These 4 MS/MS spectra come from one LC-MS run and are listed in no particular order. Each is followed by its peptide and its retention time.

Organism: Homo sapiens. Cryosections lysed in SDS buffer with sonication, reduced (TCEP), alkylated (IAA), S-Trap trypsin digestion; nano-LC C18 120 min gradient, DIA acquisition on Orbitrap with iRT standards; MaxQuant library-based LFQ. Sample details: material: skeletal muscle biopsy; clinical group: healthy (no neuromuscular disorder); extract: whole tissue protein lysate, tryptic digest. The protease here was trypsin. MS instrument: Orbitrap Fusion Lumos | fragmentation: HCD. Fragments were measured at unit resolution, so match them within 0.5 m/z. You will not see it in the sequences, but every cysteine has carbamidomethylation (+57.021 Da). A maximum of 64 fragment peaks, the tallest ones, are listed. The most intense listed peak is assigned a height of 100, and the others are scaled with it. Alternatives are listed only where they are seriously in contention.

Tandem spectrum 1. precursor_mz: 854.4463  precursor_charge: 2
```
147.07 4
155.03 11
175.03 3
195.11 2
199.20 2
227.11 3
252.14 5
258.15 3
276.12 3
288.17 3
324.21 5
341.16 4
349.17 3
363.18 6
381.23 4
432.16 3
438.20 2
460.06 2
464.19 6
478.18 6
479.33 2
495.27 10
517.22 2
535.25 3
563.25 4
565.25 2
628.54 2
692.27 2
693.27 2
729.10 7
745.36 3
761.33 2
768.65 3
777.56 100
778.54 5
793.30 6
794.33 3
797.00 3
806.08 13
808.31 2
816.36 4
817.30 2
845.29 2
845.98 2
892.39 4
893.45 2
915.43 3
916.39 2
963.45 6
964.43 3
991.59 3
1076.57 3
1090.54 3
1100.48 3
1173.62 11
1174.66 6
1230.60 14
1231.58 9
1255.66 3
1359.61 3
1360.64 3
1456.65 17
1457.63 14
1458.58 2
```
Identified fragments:
147.07 y1
276.12 y2
363.18 y3
464.19 y4
563.25 y5
692.27 y6
793.30 y7
892.39 y8
963.45 y9
1076.57 y10
1173.62 y11
1230.60 y12
1359.61 y13
1456.65 y14
777.56 y15 2+
806.08 y16 2+
155.03 b2
252.14 b3
349.17 b4
478.18 b5
535.25 b6
745.36 b8
816.36 b9
915.43 b10
258.15 y2-H2O
517.22 b6-H2O
479.33 b5 isotope
794.33 y7 isotope
817.30 b9 isotope
893.45 y8 isotope
916.39 b10 isotope
964.43 y9 isotope
1174.66 y11 isotope
1231.58 y12 isotope
1360.64 y13 isotope
1457.63 y14 isotope
Candidate: PGPPEGPLAVTEVTSEK 99%
tR = 49.0 min

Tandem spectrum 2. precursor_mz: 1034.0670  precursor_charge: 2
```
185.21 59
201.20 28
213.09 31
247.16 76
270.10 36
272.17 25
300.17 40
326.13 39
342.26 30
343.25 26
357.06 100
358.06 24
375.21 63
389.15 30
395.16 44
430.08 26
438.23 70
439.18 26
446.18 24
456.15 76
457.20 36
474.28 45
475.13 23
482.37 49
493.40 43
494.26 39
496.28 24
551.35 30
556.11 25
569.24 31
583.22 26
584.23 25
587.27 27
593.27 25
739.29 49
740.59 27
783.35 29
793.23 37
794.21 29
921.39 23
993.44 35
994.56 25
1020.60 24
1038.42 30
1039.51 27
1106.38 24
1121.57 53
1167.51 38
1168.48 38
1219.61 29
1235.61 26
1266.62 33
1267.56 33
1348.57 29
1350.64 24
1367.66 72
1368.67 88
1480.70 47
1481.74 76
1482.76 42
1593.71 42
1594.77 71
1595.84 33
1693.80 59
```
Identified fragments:
247.16 y2
739.29 y6
1038.42 y9
1167.51 y10
1266.62 y11
1367.66 y12
1480.70 y13
1593.71 y14
587.27 b6
1020.60 y9-H2O
1350.64 y12-NH3
270.10 b3-H2O
569.24 b6-H2O
783.35 b8-H2O
446.18 a5
357.06 b4-H2O or y3-H2O
375.21 y3 or b4
456.15 b5-H2O or y4-H2O
474.28 y4 or b5
1267.56 y11 isotope
Candidate: SSISVILTVEAVEHQVKPM 99%
tR = 78.4 min

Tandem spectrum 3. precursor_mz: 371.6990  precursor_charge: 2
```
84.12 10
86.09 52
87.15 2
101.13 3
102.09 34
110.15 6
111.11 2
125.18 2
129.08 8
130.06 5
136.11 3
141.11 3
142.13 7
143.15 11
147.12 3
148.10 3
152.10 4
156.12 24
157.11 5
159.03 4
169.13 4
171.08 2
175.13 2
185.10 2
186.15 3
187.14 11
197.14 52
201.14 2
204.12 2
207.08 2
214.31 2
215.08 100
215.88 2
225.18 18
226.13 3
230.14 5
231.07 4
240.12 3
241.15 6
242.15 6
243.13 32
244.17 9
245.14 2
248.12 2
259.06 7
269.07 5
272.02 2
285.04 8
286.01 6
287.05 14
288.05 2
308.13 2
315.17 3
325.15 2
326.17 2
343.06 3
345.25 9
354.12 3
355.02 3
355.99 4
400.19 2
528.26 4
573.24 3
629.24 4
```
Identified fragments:
156.12 y1
287.05 y2
400.19 y3
528.26 y5
629.24 y6
215.08 b2
272.02 b3
343.06 b4
269.07 y2-H2O
197.14 b2-H2O
325.15 b4-H2O
187.14 a2
110.15 imm H
Candidate: LTGAIMH 98%
tR = 17.4 min

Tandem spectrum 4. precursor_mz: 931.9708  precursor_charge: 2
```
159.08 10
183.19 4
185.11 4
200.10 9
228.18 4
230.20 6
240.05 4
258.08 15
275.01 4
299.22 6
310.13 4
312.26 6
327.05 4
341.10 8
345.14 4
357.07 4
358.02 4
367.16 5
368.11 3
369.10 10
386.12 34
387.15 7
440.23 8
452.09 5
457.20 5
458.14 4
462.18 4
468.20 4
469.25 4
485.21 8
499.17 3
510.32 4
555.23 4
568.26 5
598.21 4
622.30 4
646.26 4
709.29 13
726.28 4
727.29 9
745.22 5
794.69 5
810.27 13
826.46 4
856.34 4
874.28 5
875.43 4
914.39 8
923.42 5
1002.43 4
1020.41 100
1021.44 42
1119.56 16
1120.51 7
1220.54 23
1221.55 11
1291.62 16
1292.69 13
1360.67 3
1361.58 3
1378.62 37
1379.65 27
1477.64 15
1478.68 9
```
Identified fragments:
462.18 y4
622.30 y5
709.29 y6
810.27 y7
1020.41 y9
1119.56 y10
1220.54 y11
1291.62 y12
646.26 y12 2+
1378.62 y13
1477.64 y14
258.08 b2
386.12 b3
485.21 b4
357.07 y3-H2O
1002.43 y9-H2O
1360.67 y13-H2O
1361.58 y13-NH3
240.05 b2-H2O
369.10 b3-NH3
468.20 b4-NH3
555.23 b5-NH3
726.28 b7-H2O
727.29 b7-NH3
826.46 b8-NH3
230.20 a2
457.20 a4
387.15 b3 isotope
1021.44 y9 isotope
1120.51 y10 isotope
1221.55 y11 isotope
1292.69 y12 isotope
1379.65 y13 isotope
1478.68 y14 isotope
Candidate: WAQVSATVPITSCSVEK 99%
tR = 49.9 min